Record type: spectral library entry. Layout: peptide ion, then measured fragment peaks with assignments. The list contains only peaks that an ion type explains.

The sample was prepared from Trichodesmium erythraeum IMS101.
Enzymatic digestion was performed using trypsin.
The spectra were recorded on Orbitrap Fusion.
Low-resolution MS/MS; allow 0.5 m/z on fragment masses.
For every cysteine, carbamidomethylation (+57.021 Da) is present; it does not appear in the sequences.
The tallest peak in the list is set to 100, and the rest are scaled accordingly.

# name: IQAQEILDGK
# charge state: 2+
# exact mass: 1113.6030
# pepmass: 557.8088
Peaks
147.12, 23% y1
186.11, 45% y2-H2O
204.13, 69% y2
214.20, 15% a2
225.16, 37% b2-NH3
242.15, 53% b2
313.18, 19% b3
319.14, 53% y3
414.24, 16% y4-H2O
424.20, 12% b4-NH3
432.21, 68% y4
441.22, 12% b4
545.34, 44% y5
546.25, 20% y5 iso1
553.29, 16% b5-NH3
674.35, 37% y6
675.36, 16% y6 iso1
785.40, 22% y7-NH3
786.38, 14% y7-NH3 iso1
802.39, 23% y7
873.43, 100% y8
Confidence in the match: high, 99%